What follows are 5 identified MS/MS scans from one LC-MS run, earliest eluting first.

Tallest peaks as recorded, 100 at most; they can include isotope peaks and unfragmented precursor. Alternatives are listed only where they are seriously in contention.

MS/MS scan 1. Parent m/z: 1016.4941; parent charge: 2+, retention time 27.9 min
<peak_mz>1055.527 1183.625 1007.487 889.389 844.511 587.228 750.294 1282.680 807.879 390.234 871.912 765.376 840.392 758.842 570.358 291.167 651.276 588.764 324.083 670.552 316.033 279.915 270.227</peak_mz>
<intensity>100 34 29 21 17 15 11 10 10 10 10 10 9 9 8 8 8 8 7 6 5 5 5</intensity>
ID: LNDEDYVKPAMQTHVGSK, probability 90%
Elemental formula: C87H138N24O30S
Calculated mass: 2030.9731 Da
Precursor mass error: +0.2 ppm
Share of listed intensity explained: 61%
Measured neutral mass: 2030.974 Da
Ion assignments: 291.167 y3, 390.234 y4, 587.228 b5, 750.294 b6, 1007.487 prec-H2O++, 1055.527 y10, 1183.625 y11, 1282.680 y12

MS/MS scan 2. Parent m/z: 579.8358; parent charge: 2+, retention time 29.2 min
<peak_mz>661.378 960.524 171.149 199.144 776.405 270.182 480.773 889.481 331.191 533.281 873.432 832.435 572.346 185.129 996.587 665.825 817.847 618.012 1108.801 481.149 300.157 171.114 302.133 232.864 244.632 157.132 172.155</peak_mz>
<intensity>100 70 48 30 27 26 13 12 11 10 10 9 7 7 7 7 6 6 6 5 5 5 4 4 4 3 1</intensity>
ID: VVALDPNFRK, probability 90%
Elemental formula: C53H87N15O14
Calculated mass: 1157.6557 Da
Precursor mass error: +1.2 ppm
Share of listed intensity explained: 81%
Organism: Arabidopsis thaliana
Measured neutral mass: 1157.657 Da
Ion assignments: 157.132 int AL-CO, 171.114 int VA, 171.149 a2, 172.155 a2 isotope, 185.129 int AL, 199.144 b2, 270.182 b3, 300.157 int ALD, 331.191 y5++, 480.773 y8++, 661.378 y5, 776.405 y6, 889.481 y7, 960.524 y8

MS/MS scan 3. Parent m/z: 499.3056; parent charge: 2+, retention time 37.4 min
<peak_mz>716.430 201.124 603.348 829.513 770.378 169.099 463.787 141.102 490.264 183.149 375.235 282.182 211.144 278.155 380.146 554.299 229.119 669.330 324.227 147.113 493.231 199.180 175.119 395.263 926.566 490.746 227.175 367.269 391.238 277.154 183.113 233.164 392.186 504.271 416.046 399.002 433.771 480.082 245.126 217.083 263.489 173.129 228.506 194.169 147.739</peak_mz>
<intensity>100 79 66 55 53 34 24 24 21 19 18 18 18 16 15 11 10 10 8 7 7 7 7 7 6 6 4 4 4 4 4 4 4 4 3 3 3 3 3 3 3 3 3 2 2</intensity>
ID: APIIIDLSR, probability 99%
Elemental formula: C45H80N12O13
Calculated mass: 996.5968 Da
Precursor mass error: -0.1 ppm
Share of listed intensity explained: 76%
Measured neutral mass: 996.597 Da
Ion assignments: 141.102 a2, 169.099 b2, 173.129 int LS-CO, 175.119 y1, 183.113 int LS-H2O, 183.149 int PI-CO, 199.180 int II-CO, 201.124 int LS, 211.144 int PI, 227.175 int II, 229.119 int ID, 245.126 y2-NH3, 282.182 b3, 324.227 int PII, 367.269 a4, 375.235 y3, 395.263 b4, 463.787 y8++, 490.264 y4, 603.348 y5, 716.430 y6, 829.513 y7, 926.566 y8

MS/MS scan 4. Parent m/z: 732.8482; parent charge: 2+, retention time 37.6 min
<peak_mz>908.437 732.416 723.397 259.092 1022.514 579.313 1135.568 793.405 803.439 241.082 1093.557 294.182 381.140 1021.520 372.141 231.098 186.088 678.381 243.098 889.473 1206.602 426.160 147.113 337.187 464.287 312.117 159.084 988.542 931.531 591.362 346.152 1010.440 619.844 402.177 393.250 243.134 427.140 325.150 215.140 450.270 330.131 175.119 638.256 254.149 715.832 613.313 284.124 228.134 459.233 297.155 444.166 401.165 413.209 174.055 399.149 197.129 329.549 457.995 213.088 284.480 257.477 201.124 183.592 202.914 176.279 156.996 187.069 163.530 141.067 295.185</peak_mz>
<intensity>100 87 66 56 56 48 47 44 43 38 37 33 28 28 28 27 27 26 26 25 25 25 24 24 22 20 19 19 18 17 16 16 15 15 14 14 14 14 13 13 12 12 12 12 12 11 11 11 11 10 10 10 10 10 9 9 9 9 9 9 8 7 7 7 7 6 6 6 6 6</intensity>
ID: EEANLDDVDAVFK, probability 99%
Elemental formula: C63H97N15O25
Calculated mass: 1463.6780 Da
Precursor mass error: +2.6 ppm
Share of listed intensity explained: 43%
Measured neutral mass: 1463.682 Da
Ion assignments: 147.113 y1, 186.088 int AN, 187.069 int DA, 228.134 int NL, 231.098 a2, 241.082 b2-H2O, 259.092 b2, 294.182 y2, 295.185 y2 isotope, 312.117 b3-H2O, 330.131 b3, 393.250 y3, 401.165 int DVDA, 426.160 b4-H2O, 464.287 y4, 579.313 y5, 678.381 y6, 793.405 y7, 908.437 y8, 1021.520 y9, 1135.568 y10, 1206.602 y11

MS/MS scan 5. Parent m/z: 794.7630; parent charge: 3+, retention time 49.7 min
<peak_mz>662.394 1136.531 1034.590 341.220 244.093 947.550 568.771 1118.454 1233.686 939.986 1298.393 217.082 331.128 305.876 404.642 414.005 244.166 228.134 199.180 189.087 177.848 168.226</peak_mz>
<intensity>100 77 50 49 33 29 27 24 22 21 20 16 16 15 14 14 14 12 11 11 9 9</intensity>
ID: SENAEAAHVLNVLSATIPFLSAK, probability 90%
Elemental formula: C106H172N28O34
Calculated mass: 2381.2591 Da
Precursor mass error: +3.4 ppm
Share of listed intensity explained: 63%
Measured neutral mass: 2381.267 Da
Ion assignments: 189.087 a2, 217.082 b2, 228.134 int LN, 244.093 int EN, 331.128 b3, 568.771 b11++, 662.394 y6, 947.550 y9, 1034.590 y10, 1136.531 b11

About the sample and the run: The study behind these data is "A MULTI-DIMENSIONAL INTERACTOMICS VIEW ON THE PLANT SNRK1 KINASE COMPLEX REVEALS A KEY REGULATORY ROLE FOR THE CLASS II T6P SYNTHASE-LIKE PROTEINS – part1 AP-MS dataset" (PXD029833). Sample organism: Arabidopsis thaliana. Digest: trypsin.